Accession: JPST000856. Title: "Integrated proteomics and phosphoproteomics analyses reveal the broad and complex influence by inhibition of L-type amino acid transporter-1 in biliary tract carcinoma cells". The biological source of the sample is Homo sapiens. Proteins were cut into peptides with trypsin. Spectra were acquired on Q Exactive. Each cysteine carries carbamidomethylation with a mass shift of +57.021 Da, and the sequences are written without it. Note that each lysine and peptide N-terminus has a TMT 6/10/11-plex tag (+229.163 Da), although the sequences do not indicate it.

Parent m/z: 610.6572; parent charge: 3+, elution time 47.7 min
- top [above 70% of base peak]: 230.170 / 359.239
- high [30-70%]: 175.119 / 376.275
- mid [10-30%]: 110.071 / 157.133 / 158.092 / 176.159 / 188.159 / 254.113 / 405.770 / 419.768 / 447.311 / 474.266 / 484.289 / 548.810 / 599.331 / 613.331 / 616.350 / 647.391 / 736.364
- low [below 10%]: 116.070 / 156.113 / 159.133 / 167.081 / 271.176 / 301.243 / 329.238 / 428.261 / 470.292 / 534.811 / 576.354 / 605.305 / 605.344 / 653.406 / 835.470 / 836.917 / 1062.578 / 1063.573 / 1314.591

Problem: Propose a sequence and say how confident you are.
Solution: KNHEEEMN[Deamidated]ALR
Confidence: firm

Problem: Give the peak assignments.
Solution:
175.12 y1
359.24 y3
474.27 y4
605.31 y5
419.77 b3^2
484.29 b4^2
548.81 b5^2
613.33 b6^2
736.36 b8^2
158.09 y1-NH3
271.18 y2-NH3
110.07 imm. H
230.17 cleaved tag

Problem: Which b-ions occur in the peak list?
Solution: b3, b4, b5, b6 and b8.

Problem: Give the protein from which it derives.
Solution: Keratin, type I cytoskeletal 14 (KRT14, P02533), residues 251 to 261 (other genes whose proteins hold it: 1).